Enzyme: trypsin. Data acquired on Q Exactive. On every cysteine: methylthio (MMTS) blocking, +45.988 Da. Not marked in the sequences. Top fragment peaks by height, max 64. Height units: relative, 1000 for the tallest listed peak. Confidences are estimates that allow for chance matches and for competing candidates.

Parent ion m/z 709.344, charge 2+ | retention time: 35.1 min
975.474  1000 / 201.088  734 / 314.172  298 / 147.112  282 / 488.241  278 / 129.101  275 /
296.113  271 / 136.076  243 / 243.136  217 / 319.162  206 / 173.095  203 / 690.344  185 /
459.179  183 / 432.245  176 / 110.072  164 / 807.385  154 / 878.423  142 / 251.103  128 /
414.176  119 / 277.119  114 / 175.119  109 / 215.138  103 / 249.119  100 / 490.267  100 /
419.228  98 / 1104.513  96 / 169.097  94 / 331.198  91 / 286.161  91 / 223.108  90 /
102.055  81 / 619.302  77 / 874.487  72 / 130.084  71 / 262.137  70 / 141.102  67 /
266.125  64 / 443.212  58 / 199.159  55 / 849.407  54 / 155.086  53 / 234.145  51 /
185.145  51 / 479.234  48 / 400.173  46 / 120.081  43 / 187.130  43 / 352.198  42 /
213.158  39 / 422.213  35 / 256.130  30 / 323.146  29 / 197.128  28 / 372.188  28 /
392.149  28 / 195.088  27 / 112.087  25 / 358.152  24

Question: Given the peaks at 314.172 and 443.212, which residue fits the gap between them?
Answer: Gap: 129.040 | Match: glutamate (E) | Residue mass: 129.043

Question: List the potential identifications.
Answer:
  AELEPASTEASAGGK | secure

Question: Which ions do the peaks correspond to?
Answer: 147.112 (y1) | 419.228 (y5) | 490.267 (y6) | 619.302 (y7) | 807.385 (y9) | 878.423 (y10) | 975.474 (y11) | 488.241 (y11 2+) | 1104.513 (y12) | 201.088 (b2) | 314.172 (b3) | 443.212 (b4) | 129.101 (y1-H2O) | 130.084 (y1-NH3) | 479.234 (y11-H2O 2+) | 173.095 (a2) | 141.102 (internal PA-CO) | 169.097 (internal PA) | 215.138 (internal EL-CO) | 243.136 (internal EL) | 256.130 (internal PAS) | 102.055 (Imm-E)

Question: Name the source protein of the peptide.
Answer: DNA polymerase delta subunit 3 (POLD3, Q5ZK28), residues 358 to 372.